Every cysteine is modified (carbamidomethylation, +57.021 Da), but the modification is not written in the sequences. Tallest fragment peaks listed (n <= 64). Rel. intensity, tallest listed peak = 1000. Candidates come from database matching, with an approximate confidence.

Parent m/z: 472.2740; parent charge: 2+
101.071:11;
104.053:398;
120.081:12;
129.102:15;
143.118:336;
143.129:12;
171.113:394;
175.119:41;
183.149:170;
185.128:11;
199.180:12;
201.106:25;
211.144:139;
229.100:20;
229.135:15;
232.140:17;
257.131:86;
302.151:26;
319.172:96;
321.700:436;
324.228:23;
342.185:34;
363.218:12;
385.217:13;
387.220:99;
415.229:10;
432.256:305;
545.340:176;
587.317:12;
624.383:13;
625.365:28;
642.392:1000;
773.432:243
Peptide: AVMPIISGR
Confidence: 0.99
Runners-up: none close
Formula: C41H74N12O11S | Precursor mass error: +1.5 ppm | Share of listed intensity explained: 94% | Cleavages seen: 7 of 8 | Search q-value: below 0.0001 | Species: Marchantia polymorpha | Neutral mass: 942.533 Da | Stretches of unproven order: A1-V2
Fragment ions:
101.071:11 "n/a";
104.053:398 "M immonium";
120.081:12 "n/a";
129.102:15 "n/a";
143.118:336 "a2";
143.129:12 "n/a";
171.113:394 "b2";
175.119:41 "y1";
183.149:170 "PI-CO internal";
185.128:11 "n/a";
199.180:12 "n/a";
201.106:25 "MP-CO internal";
211.144:139 "PI internal";
229.100:20 "MP internal";
229.135:15 "n/a";
232.140:17 "y2";
257.131:86 "n/a";
302.151:26 "b3";
319.172:96 "y3";
321.700:436 "y6²⁺";
324.228:23 "PII internal";
342.185:34 "MPI internal";
363.218:12 "n/a";
385.217:13 "n/a";
387.220:99 "y7²⁺";
415.229:10 "y4-NH3";
432.256:305 "y4";
545.340:176 "y5";
587.317:12 "n/a";
624.383:13 "y6-H2O";
625.365:28 "n/a";
642.392:1000 "y6";
773.432:243 "y7"

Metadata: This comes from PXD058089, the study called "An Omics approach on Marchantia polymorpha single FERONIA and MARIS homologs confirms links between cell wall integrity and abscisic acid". The biological material was derived from Marchantia polymorpha. Recorded for this sample: run type: fraction series; material: thallus with rhizoids; pooled conditions: Tak-1, Tak-2, Mpfer-1, Mpmri-1; extract: strong cation exchange fractionation; fraction: SCX fraction 8. The protease here was trypsin. Tandem mass spectra were obtained on Q Exactive Plus by means of HCD fragmentation.